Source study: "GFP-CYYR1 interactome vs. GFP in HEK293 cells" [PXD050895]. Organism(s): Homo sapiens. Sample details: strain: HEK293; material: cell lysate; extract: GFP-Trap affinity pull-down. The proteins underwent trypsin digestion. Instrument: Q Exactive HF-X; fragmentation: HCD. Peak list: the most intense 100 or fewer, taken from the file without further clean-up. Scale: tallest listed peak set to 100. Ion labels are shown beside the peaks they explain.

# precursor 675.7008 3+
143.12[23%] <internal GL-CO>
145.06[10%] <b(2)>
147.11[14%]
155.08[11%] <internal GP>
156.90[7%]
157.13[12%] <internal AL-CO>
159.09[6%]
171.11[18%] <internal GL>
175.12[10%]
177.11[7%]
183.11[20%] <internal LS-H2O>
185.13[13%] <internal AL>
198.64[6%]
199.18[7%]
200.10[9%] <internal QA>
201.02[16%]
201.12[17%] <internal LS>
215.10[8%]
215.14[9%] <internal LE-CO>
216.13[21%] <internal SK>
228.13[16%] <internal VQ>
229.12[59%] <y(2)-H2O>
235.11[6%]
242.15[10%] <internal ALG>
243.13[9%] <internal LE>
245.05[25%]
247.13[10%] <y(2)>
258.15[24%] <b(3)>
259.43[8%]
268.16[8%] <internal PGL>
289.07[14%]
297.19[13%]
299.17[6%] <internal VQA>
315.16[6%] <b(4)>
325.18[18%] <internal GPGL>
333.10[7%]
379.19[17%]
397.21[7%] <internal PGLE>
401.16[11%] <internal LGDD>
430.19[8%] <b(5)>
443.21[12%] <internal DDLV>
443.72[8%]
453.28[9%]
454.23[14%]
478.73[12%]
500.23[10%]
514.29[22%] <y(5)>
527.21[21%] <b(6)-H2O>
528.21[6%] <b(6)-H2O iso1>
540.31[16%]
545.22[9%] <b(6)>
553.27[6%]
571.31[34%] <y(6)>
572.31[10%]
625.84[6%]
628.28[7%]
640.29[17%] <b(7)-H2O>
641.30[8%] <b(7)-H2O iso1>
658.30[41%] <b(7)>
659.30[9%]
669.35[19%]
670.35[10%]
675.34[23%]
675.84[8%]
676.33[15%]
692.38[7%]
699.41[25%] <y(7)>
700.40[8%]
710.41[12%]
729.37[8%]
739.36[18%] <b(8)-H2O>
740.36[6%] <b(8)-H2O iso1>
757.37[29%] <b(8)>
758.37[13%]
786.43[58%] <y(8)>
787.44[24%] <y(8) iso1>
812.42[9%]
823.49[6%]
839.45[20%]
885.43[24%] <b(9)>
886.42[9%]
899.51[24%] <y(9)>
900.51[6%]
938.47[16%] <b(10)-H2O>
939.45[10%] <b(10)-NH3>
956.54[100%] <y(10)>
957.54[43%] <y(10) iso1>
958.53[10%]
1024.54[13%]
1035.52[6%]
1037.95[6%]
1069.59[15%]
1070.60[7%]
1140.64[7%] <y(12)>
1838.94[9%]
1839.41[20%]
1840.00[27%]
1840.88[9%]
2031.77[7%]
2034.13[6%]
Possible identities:
* SGLGDDLVQALGLSKGPGLEV (0.99)
Modifications: none